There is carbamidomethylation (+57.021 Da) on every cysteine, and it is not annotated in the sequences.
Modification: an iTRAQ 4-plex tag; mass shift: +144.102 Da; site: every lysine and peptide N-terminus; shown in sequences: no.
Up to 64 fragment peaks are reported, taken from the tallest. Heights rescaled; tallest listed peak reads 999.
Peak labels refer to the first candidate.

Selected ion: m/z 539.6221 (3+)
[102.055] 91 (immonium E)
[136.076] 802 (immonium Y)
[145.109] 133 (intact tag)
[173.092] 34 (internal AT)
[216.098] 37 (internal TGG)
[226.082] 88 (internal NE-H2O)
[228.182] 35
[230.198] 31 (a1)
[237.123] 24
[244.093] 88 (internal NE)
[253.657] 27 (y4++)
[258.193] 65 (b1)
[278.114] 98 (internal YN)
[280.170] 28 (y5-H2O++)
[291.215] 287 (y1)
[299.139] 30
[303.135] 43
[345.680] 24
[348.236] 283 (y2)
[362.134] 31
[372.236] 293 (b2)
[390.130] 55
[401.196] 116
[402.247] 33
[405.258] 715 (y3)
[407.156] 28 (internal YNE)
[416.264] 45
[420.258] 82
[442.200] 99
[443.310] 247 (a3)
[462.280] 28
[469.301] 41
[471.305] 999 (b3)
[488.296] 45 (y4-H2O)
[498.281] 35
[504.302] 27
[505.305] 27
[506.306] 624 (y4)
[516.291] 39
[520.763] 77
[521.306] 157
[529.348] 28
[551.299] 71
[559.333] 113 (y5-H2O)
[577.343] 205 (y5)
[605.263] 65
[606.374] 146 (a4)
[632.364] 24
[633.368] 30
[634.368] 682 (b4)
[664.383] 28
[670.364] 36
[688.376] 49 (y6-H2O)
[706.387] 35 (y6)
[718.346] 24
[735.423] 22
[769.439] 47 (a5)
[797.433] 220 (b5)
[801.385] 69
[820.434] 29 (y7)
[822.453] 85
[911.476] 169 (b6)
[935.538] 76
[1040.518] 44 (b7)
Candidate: INVYYNEATGGK (99%)
Chemical formula: C67[13C]6H113N17[15N]2O22; Precursor mass error: -0.3 ppm; Share of listed intensity explained: 81%; Backbone bonds with an ion: 11 of 11; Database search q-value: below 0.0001; Protein's organism: Mus musculus

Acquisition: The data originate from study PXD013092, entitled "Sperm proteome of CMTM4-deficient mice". The biological source of the sample is Mus musculus. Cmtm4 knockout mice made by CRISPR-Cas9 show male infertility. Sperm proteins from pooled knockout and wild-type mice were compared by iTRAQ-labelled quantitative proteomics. Sample details: material: sperm; itraq mix: Cmtm4 knockout and wild type. The proteins had been digested by trypsin. Mass spectrometer used: Q Exactive.